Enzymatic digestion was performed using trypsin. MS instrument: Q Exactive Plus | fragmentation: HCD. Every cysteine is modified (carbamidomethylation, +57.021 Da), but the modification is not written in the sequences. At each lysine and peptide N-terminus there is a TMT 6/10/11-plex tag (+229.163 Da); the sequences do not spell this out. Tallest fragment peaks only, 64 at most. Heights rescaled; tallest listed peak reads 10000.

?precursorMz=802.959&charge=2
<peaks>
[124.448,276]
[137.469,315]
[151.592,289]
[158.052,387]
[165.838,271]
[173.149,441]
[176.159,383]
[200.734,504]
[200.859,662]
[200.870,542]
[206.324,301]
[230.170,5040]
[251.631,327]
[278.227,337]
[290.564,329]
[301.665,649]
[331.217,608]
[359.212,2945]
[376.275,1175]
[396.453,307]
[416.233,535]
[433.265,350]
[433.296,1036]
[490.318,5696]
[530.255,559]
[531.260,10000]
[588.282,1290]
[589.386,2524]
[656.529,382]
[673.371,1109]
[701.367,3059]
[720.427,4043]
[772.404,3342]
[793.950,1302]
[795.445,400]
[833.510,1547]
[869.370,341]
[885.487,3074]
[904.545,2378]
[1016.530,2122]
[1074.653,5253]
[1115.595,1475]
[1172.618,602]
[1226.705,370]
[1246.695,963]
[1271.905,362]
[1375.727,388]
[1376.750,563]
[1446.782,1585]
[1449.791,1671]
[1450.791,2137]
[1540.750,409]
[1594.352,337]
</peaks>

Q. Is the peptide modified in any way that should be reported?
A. None.

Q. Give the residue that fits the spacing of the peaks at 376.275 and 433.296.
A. That is a gap of 57.021, so it matches glycine (G) (residue mass 57.021).

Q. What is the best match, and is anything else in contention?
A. EGDGIAIMVGGK
How sure: near certain
Close rivals: none in contention

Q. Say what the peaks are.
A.
376.275 → y(1)
433.296 → y(2)
490.318 → y(3)
589.386 → y(4)
720.427 → y(5)
833.510 → y(6)
904.545 → y(7)
1074.653 → y(9)
1246.695 → y(11)
359.212 → b(1)
416.233 → b(2)
531.260 → b(3)
588.282 → b(4)
701.367 → b(5)
772.404 → b(6)
885.487 → b(7)
1016.530 → b(8)
1115.595 → b(9)
1172.618 → b(10)
331.217 → a(1)
673.371 → a(5)
793.950 → precursor-18(2+)
230.170 → cleaved tag

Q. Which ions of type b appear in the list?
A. b1, b2, b3, b4, b5, b6, b7, b8, b9 and b10.

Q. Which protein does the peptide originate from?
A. Dissimilatory-type sulfite reductase subunit beta (dsrB, A0A6P1ZKV4), residues 277 to 288.